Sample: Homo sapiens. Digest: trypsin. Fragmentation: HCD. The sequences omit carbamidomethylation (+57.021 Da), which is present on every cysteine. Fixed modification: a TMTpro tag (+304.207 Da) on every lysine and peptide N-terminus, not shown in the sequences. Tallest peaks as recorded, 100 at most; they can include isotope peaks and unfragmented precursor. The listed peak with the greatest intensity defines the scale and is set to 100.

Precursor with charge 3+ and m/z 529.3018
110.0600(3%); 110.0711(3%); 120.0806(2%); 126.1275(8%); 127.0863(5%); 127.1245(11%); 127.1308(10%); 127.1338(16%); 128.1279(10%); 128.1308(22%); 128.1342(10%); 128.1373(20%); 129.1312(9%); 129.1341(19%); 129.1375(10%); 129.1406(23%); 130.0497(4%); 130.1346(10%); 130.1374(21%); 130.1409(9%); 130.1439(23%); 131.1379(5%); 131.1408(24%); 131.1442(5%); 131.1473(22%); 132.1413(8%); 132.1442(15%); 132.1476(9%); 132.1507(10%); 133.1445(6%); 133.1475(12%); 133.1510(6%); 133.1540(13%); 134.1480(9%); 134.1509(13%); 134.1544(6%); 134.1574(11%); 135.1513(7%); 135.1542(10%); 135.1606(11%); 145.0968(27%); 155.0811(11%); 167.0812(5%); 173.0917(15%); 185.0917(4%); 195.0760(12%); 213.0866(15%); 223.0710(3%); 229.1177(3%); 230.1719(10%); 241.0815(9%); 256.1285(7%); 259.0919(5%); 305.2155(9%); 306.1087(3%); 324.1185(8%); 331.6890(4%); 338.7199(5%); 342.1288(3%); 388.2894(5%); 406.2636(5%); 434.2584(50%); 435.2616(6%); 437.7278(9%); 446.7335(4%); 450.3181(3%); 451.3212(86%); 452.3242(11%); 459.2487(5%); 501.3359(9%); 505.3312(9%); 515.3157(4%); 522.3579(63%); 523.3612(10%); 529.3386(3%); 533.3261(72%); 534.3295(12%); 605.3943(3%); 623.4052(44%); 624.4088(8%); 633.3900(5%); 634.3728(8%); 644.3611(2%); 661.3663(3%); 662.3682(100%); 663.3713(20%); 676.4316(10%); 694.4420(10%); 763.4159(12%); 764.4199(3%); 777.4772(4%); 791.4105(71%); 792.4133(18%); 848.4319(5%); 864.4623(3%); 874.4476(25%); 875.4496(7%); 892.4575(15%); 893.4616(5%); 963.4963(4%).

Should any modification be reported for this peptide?
No, there is none to report.

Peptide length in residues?
Number of residues: 9.

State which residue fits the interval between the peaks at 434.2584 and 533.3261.
The step is 99.0677; valine (V) has residue mass 99.0684 and matches it.

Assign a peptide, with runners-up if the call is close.
EVEETATAK
ID confidence: near certain, 99%

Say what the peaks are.
451.3212 -> y1+, 522.3579 -> y2+, 623.4052 -> y3+, 694.4420 -> y4+, 434.2584 -> b1+, 533.3261 -> b2+, 662.3682 -> b3+, 791.4105 -> b4+, 892.4575 -> b5+, 963.4963 -> b6+, 605.3943 -> y3-H2O+, 676.4316 -> y4-H2O+, 338.7199 -> y4-H2O++, 777.4772 -> y5-H2O+, 515.3157 -> b2-H2O+, 644.3611 -> b3-H2O+, 874.4476 -> b5-H2O+, 406.2636 -> a1+, 505.3312 -> a2+, 634.3728 -> a3+, 763.4159 -> a4+, 864.4623 -> a5+, 145.0968 -> int(TA-CO), 155.0811 -> int(TA-H2O), 173.0917 -> int(TA), 229.1177 -> int(VE), 241.0815 -> int(EE-H2O), 259.0919 -> int(EE), 305.2155 -> cleaved tag, 126.1275 -> reporter, 127.1245 -> reporter, 127.1308 -> reporter, 127.1338 -> reporter, 128.1279 -> reporter, 128.1308 -> reporter, 128.1342 -> reporter, 128.1373 -> reporter, 129.1312 -> reporter, 129.1341 -> reporter, 129.1375 -> reporter, 129.1406 -> reporter, 130.1346 -> reporter, 130.1374 -> reporter, 130.1409 -> reporter, 130.1439 -> reporter, 131.1379 -> reporter, 131.1408 -> reporter, 131.1442 -> reporter, 131.1473 -> reporter, 132.1413 -> reporter, 132.1442 -> reporter, 132.1476 -> reporter, 132.1507 -> reporter, 133.1445 -> reporter, 133.1475 -> reporter, 133.1510 -> reporter, 133.1540 -> reporter, 134.1480 -> reporter, 134.1509 -> reporter, 134.1544 -> reporter, 134.1574 -> reporter, 135.1513 -> reporter, 135.1542 -> reporter, 135.1606 -> reporter, 435.2616 -> b1+ M+1, 452.3242 -> y1+ M+1, 523.3612 -> y2+ M+1, 534.3295 -> b2+ M+1, 624.4088 -> y3+ M+1, 663.3713 -> b3+ M+1, 764.4199 -> a4+ M+1, 792.4133 -> b4+ M+1, 875.4496 -> b5-H2O+ M+1, 893.4616 -> b5+ M+1

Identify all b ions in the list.
b1, b2, b3, b4, b5 and b6.

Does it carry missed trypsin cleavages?
No.